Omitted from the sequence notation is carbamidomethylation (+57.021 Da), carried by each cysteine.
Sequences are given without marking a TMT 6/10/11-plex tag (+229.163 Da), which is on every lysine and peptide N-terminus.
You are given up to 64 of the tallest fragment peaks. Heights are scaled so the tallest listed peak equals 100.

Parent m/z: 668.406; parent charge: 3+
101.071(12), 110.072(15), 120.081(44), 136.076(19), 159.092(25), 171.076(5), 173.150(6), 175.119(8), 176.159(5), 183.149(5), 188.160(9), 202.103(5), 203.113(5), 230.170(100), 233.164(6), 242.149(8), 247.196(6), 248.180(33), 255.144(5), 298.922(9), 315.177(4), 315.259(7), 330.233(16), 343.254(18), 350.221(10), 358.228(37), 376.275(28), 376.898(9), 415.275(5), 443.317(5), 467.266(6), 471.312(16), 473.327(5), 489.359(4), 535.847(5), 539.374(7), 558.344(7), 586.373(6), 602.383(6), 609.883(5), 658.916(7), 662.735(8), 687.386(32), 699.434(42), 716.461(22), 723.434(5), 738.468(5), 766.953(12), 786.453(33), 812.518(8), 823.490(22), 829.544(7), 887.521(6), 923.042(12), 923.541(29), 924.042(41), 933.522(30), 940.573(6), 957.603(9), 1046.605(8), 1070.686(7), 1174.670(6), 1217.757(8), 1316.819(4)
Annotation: 230.170 whole tag; 120.081 Imm-F; 699.434 y4-NH3; 358.228 b1; 786.453 b5; 687.386 b4; 933.522 b6; 376.275 y1; 716.461 y4; 823.490 y12(2+); 330.233 a1; 471.312 b2; 766.953 y11(2+); 101.071 Imm-Q; 350.221 y4-NH3(2+); 957.603 y6; 662.735 prec-NH3(3+); 1046.605 b7; 1217.757 y8; 242.149 int. IQ; 812.518 y5-NH3; 829.544 y5; 1070.686 y7; 558.344 b3; 658.916 y9(2+); 602.383 y3-NH3; 940.573 y6-NH3; 1174.670 b8; 723.434 y10(2+); 535.847 y7(2+); 415.275 y5(2+); 443.317 a2; 1316.819 y9
Likeliest peptide: QLSEVFIQLPSRK [99%]
Chemical formula: C86[13C]8H157N21[15N]2O24
Cleavages seen: 10 of 12
Observed mass: 2002.196 Da
Stretches of unproven order: P10-R12

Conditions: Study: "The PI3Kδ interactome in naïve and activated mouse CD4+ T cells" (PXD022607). This one is from Mus musculus. Recorded for this sample: material: CD4+ T cell blasts; extract: streptavidin affinity purification; mixed: p110δ-AviTag vs control pull-down, unstimulated vs TCR-stimulated. Digestion was done with trypsin. Run on Q Exactive Plus, fragmented with HCD.